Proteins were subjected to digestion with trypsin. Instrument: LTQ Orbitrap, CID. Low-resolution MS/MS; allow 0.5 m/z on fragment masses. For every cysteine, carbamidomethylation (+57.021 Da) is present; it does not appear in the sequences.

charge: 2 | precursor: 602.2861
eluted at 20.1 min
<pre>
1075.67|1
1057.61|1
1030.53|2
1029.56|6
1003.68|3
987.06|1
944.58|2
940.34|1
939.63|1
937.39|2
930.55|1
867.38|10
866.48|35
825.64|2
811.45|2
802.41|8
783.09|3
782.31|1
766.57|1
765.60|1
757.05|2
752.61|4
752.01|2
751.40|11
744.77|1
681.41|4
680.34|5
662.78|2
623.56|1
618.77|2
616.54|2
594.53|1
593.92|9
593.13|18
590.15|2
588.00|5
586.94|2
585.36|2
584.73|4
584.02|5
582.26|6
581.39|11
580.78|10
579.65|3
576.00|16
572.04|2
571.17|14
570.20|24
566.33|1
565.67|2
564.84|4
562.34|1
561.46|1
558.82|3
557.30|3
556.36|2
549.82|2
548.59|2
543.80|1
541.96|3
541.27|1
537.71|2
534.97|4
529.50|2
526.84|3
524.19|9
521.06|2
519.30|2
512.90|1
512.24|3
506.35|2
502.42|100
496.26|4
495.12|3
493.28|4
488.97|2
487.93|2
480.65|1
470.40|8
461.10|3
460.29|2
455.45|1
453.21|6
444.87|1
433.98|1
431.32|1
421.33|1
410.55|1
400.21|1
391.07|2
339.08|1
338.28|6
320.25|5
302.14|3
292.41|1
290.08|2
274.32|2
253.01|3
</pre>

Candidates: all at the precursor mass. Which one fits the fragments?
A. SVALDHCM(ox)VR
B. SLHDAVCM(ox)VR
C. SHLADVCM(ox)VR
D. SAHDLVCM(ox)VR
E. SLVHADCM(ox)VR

Option: B; peptide: SLHDAVCM(ox)VR. A count of matched b and y ions gives 8 for A, 17 for B, 13 for C, 10 for D and 10 for E.

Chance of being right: 0.99
Peak labels: 581.39 [y4+], 680.34 [y5+ +V], 751.40 [y6+ +A], 866.48 [y7+ +D], 502.42 [y8++ +H], 558.82 [y9++ +L], 338.28 [b3+ +SLH], 453.21 [b4+ +D], 524.19 [b5+ +A], 1029.56 [b9+], 320.25 [b3-H2O+], 496.26 [a5+], 593.13 [precursor-H2O++], 867.38 [y7+ iso1], 1030.53 [b9+ iso1]